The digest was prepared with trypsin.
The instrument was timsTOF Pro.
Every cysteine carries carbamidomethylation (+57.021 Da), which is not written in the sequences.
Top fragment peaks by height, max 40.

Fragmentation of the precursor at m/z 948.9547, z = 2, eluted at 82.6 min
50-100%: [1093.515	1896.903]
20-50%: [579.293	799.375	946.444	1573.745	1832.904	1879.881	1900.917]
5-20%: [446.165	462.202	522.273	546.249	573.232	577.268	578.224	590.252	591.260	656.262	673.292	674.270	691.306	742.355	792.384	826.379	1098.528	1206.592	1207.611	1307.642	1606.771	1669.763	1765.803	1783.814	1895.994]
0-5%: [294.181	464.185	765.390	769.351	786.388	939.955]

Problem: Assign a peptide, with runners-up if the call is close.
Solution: INSM(ox)QTIFFGYGPMFK, 99%

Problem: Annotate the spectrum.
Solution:
m/z 294.181: y2+
m/z 462.202: b4+
m/z 522.273: y4+
m/z 573.232: b5-NH3+
m/z 579.293: y5+
m/z 590.252: b5+
m/z 673.292: b6-H2O+
m/z 674.270: b6-NH3+
m/z 691.306: b6+
m/z 742.355: y6+
m/z 786.388: b7-H2O+
m/z 799.375: y7+
m/z 826.379: y14-H2O++
m/z 939.955: parent-H2O++
m/z 946.444: y8+
m/z 1093.515: y9+
m/z 1098.528: b9+
m/z 1206.592: y10+
m/z 1307.642: y11+
m/z 1669.763: y14+
m/z 1765.803: y15-H2O+
m/z 1783.814: y15+
m/z 1896.903: parent+

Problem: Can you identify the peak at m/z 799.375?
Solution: The ion y7+ accounts for m/z 799.375: the last 7 residues (GYGPMFK), charge 1+.

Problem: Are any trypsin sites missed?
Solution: No, none.